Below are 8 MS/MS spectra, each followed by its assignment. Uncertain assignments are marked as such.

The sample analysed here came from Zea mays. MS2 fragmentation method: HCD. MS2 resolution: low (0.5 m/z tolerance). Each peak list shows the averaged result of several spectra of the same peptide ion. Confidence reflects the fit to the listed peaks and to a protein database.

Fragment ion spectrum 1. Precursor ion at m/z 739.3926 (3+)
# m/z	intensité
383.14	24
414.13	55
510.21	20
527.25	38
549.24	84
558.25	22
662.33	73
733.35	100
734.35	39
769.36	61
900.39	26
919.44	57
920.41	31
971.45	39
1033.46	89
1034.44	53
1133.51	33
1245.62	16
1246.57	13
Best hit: NEAVLLEMALVNWAISEVSK (confident)
Calculated mass: 2215.1559 Da
Backbone bonds with an ion: 10 of 19
Fragment assignments: 733.35 y7; 1033.46 y9; 549.24 y5; 662.33 y6; 769.36 b7; 919.44 y8; 414.13 b4; 1034.44 y9 13C; 971.45 b9; 734.35 y7 13C; 527.25 b5; 920.41 y8 13C; 900.39 b8; 558.25 y10-NH3 2+ or y10-H2O 2+; 510.21 b5-NH3; 1245.62 y11; 1246.57 y11 13C

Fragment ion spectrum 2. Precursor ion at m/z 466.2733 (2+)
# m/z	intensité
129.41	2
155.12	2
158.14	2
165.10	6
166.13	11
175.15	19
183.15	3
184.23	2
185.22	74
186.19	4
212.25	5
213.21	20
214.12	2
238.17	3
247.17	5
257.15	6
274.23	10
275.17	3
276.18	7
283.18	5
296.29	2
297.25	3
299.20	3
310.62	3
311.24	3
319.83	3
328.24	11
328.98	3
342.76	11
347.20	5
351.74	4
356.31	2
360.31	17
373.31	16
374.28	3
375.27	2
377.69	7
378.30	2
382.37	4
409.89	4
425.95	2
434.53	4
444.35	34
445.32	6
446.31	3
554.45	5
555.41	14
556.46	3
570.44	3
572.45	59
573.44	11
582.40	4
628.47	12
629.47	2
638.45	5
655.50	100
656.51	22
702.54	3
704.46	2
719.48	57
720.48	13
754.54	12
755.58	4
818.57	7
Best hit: LVM[Oxidation]QAVVR (confident)
Calculated mass: 930.5321 Da
Backbone bonds with an ion: 7 of 7
Fragment assignments: 185.22 a2; 572.45 y5; 719.48 y6; 444.35 y4; 213.21 b2; 175.15 y1; 360.31 b3; 373.31 y3; 555.41 y5-NH3; 720.48 y6 13C; 573.44 y5 13C; 274.23 y2; 818.57 y7; 445.32 y4 13C; 374.28 y3 13C; 556.46 y5-NH3 13C; 158.14 y1-NH3; 356.31 y3-NH3

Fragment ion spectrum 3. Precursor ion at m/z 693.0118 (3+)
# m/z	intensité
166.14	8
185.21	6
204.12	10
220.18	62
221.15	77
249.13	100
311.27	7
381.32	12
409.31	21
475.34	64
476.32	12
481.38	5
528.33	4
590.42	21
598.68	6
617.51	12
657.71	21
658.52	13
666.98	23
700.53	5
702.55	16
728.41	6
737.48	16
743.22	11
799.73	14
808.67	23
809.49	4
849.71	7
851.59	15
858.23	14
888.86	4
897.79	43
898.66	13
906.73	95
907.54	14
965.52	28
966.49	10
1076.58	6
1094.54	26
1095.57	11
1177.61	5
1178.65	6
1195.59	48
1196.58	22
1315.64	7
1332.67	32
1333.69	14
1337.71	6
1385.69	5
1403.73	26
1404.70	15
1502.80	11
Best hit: QHPVIVAHTENNFDGSGVR (confident)
Calculated mass: 2076.0137 Da
Backbone bonds with an ion: 14 of 18
Fragment assignments: 249.13 b2-NH3; 906.73 y17 2+; 475.34 y5; 1195.59 y11; 1332.67 y12; 965.52 y9; 1403.73 y13; 1094.54 y10; 808.67 y15 2+; 666.98 y12 2+; 1196.58 y11 13C; 590.42 y6; 737.48 y7; 702.55 y13 2+; 1404.70 y13 13C; 851.59 y8; 858.23 y16 2+; 1333.69 y12 13C; 476.32 y5 13C; 1095.57 y10 13C; 1502.80 y14; 966.49 y9 13C; 166.14 y3 2+; 1315.64 y12-NH3; 728.41 b7-NH3; 1178.65 y11-NH3; 1076.58 y10-H2O; 1177.61 y11-H2O; 1385.69 y13-H2O

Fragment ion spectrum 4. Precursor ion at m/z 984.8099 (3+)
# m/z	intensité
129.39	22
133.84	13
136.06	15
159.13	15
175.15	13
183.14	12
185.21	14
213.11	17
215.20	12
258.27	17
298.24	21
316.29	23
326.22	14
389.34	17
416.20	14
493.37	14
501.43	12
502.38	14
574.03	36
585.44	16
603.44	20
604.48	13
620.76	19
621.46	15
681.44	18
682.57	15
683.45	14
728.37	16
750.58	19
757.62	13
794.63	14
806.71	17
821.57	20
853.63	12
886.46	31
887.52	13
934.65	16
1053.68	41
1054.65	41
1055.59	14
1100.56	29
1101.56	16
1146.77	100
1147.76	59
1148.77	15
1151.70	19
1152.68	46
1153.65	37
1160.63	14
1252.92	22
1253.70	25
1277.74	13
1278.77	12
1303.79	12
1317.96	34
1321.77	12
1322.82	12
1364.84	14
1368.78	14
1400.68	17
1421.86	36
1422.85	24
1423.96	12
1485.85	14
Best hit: LPSPM[Oxidation]GESAVDC[Carbamidomethyl]ASLGSMPDIAFTIGGKK (confident)
Calculated mass: 2951.4079 Da
Backbone bonds with an ion: 15 of 28
Fragment assignments: 1146.77 y11; 1147.76 y11 13C; 1421.86 y14; 574.03 y11 2+; 886.46 b9; 1100.56 b11; 1422.85 y14 13C; 298.24 b3; 821.57 y8; 603.44 y6; 750.58 y7; 1400.68 b14-H2O; 258.27 y2-NH3; 389.34 y4; 728.37 b7; 934.65 y9; 585.44 y6-H2O; 1101.56 b11 13C; 1364.84 y13; 502.38 y5; 1277.74 y12; 887.52 b9 13C; 757.62 b15-H2O 2+; 1278.77 y12 13C; 853.63 y25 3+; 183.14 a2

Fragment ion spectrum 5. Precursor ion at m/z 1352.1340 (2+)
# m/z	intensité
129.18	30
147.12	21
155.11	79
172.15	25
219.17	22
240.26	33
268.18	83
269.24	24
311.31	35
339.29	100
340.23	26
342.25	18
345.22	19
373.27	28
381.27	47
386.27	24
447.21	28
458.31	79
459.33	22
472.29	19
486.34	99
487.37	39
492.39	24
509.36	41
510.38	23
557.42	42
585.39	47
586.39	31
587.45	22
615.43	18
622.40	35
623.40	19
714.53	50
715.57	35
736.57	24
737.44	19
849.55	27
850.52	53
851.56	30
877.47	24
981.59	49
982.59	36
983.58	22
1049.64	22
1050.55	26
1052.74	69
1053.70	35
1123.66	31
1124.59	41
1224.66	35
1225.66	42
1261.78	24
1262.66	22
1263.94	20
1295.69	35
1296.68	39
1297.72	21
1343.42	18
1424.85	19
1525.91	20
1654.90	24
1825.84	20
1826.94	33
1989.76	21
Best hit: PGIAFVEYGDETQATAAMNN[Deamidated]LQSFK (possible); or PGIAFVEYGDETQATAAMNNLQ[Deamidated]SFK (unlikely); or PGIAFVEYGDETQATAAMN[Deamidated]NLQSFK (unlikely); or PGIAFVEYGDETQ[Deamidated]ATAAMNNLQSFK (unlikely)
The doubt is over which residue is modified.
Fragment assignments, taking the likeliest candidate: 339.29 b4; 486.34 b5; 268.18 b3; 155.11 b2; 458.31 a5; 714.53 b7; 585.39 b6; 381.27 y3; 1225.66 y11; 557.42 a6; 509.36 y4; 1124.59 y10; 487.37 b5 13C; 1296.68 y12; 311.31 a4; 622.40 y5; 1826.94 y17; 240.26 a3; 129.18 y1-H2O; 849.55 a8; 877.47 b8; 1654.90 y15; 492.39 y4-NH3; 1261.78 b12-H2O; 1049.64 b10; 1262.66 b12-H2O 13C; 1297.72 y12 13C; 147.12 y1; 1989.76 y18; 1525.91 y14; 737.44 y6; 1424.85 y13; 623.40 y5 13C; 1343.42 precursor-H2O 2+

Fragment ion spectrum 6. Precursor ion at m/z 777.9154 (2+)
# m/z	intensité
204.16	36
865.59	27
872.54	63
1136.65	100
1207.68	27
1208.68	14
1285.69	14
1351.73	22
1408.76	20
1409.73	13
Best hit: LRGELNPLQDASGGK (probable)
Calculated mass: 1553.8162 Da
Backbone bonds with an ion: 6 of 14
Fragment assignments: 1136.65 b10; 872.54 y9; 204.16 y2; 1207.68 b11; 865.59 a8; 1351.73 b13; 1408.76 b14; 1208.68 b11 13C; 1285.69 y13; 1409.73 b14 13C

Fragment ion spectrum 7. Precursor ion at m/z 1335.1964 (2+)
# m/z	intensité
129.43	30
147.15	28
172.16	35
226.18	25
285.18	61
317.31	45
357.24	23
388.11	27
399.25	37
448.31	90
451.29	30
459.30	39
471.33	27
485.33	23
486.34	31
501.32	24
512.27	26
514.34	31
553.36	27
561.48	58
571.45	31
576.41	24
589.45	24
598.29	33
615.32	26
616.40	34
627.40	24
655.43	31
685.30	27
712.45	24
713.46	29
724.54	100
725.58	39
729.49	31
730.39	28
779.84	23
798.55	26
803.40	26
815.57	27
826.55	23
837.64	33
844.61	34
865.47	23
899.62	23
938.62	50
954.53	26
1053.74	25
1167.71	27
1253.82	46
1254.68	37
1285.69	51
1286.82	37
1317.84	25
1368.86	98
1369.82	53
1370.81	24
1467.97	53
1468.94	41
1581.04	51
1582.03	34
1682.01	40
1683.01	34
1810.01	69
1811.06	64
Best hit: NGINSFGGLGATLVDSLDTLYIMGLK (confident)
Calculated mass: 2668.3782 Da
Backbone bonds with an ion: 18 of 25
Fragment assignments: 724.54 y6; 1368.86 y12; 448.31 y4; 1810.01 y17; 1811.06 y17 13C; 285.18 b3; 561.48 y5; 1467.97 y13; 1369.82 y12 13C; 1581.04 y14; 938.62 y8; 1253.82 y11; 317.31 y3; 1468.94 y13 13C; 1682.01 y15; 725.58 y6 13C; 399.25 b4; 1254.68 y11 13C; 172.16 b2; 616.40 b6-NH3; 1582.03 y14 13C; 1683.01 y15 13C; 837.64 y7; 486.34 b5; 729.49 b8-H2O; 147.15 y1; 615.32 b6-H2O; 1053.74 y9; 899.62 b10-H2O

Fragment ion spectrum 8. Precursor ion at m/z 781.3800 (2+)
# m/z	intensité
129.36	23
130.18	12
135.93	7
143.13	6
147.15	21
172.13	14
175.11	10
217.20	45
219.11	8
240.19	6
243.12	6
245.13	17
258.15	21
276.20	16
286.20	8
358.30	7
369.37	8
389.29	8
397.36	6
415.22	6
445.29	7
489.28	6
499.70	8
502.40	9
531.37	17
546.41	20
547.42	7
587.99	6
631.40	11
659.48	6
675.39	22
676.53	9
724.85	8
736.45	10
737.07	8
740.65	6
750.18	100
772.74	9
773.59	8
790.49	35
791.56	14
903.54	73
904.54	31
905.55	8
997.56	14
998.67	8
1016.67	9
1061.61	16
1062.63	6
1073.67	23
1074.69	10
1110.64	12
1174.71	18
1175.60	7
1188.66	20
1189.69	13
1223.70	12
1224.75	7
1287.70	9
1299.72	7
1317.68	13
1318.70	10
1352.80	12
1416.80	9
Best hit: MLEDGILDETGNVR (confident)
Calculated mass: 1560.7454 Da
Backbone bonds with an ion: 10 of 13
Fragment assignments: 903.54 y8; 217.20 a2; 790.49 y7; 904.54 y8 13C; 1073.67 y10; 675.39 y6; 1188.66 y11; 546.41 y5 or b5; 1174.71 b11; 245.13 b2; 791.56 y7 13C; 1317.68 y12; 1189.69 y11 13C; 631.40 a6; 1074.69 y10 13C; 175.11 y1; 1318.70 y12 13C; 1016.67 y9; 676.53 y6 13C; 772.74 precursor-H2O 2+; 445.29 y4; 1299.72 y12-H2O; 1175.60 b11 13C; 489.28 b4